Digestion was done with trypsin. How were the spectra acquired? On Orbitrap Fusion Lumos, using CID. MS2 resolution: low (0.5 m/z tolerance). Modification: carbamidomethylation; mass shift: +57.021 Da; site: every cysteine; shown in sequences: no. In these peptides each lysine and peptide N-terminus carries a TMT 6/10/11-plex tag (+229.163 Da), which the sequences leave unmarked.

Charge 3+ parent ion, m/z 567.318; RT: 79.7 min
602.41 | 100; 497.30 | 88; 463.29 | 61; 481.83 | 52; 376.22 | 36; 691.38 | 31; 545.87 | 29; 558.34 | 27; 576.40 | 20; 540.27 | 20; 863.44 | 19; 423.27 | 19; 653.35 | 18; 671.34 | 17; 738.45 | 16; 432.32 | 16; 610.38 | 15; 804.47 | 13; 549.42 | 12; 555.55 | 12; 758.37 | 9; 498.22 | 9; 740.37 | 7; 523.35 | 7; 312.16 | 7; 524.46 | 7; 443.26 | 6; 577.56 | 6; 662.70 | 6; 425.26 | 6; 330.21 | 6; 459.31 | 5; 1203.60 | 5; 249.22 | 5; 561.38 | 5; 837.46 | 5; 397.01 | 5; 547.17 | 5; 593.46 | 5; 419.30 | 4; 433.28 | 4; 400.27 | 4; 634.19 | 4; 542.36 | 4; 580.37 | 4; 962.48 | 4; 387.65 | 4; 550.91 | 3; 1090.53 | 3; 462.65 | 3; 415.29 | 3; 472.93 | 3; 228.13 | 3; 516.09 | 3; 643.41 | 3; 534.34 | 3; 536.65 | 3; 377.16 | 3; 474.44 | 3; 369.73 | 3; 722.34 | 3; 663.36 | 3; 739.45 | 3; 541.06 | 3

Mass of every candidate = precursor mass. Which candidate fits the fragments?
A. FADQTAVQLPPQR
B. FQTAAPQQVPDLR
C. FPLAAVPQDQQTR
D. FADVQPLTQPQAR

Candidate A.

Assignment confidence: very strong
Interpreted peaks:
y4++: 249.22
y6++: 369.73
y3: 400.27
y7++: 419.30
b6-H2O++: 423.27
b6++: 432.32
b7++: 481.83
y4: 497.30
y4 isotope: 498.22
b8++: 545.87
b9++: 602.41
y5: 610.38
y12-H2O++: 653.35
a4: 663.36
b4: 691.38
y6: 738.45
y6 isotope: 739.45
y7: 837.46
b6: 863.44
b7: 962.48
b8: 1090.53
b9: 1203.60